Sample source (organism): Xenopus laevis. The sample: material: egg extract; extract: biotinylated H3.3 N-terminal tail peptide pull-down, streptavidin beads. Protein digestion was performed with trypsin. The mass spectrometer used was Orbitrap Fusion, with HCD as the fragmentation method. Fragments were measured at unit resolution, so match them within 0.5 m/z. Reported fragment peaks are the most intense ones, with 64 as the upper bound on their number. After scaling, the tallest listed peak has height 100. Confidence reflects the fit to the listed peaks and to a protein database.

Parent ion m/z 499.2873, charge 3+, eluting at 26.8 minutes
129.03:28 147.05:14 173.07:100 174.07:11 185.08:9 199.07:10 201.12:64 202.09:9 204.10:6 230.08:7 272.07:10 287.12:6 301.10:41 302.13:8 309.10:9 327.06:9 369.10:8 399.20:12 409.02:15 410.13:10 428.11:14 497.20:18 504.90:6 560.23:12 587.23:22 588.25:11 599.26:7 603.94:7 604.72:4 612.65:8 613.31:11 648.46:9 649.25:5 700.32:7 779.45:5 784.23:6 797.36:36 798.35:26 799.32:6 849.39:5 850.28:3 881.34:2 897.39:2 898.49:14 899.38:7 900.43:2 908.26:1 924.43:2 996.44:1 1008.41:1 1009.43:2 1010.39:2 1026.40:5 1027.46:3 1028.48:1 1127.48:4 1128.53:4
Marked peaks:
y1 +K	147.05
y2 +G	204.10
y3 +P	301.10
y6 +SAK	587.23
y7 +L	700.32
y8 +P	797.36
y8 2+	399.20
y9 +T	898.49
y10 +Q	1026.40
y11 +T	1127.48
y12 2+ +P	613.31
y12 3+	409.02
y13 2+ +A	648.46
b2 +SL	201.12
b3 +A	272.07
b4 +P	369.10
b4 2+	185.08
b10	996.44
y1-H2O	129.03
y10-H2O 2+	504.90
y12-H2O 2+	603.94
a2	173.07
y6 iso1	588.25
y9 iso1	899.38
y10 iso1	1027.46
Call: SLAPTQTPLSAKPGK [0.99]
PTMs: none; Formula: C66H114N18O21; Share of listed intensity explained: 68%